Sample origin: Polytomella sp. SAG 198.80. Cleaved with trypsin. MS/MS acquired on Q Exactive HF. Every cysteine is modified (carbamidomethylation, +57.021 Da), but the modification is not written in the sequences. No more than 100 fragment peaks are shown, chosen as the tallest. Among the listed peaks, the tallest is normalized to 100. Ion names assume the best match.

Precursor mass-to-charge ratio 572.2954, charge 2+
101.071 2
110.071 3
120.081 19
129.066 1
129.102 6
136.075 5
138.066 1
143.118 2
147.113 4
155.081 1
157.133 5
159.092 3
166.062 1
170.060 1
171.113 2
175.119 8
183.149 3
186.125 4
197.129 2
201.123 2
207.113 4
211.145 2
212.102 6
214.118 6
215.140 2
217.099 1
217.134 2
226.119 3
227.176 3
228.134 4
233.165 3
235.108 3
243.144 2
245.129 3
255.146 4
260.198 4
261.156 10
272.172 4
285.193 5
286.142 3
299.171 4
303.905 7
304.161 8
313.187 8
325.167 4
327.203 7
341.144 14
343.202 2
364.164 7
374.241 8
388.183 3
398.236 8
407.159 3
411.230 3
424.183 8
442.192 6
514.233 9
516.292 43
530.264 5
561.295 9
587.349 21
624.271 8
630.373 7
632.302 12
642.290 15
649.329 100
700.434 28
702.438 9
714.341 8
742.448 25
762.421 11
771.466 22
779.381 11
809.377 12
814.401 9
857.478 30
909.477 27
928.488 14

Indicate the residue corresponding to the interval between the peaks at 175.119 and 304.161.
Gap: 129.042 | Match: glutamate (E) | Residue mass: 129.043

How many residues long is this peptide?
Residues: 9.

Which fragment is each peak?
120.081 → immonium F
175.119 → y1
207.113 → a2
217.099 → b2-H2O
235.108 → b2
304.161 → y2
325.167 → y5++
364.164 → b3-H2O
388.183 → y3-NH3
632.302 → y5-NH3
649.329 → y5
762.421 → y6
909.477 → y7

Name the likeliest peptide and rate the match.
FSFLPFTER
How sure: firm
Not ruled out: none close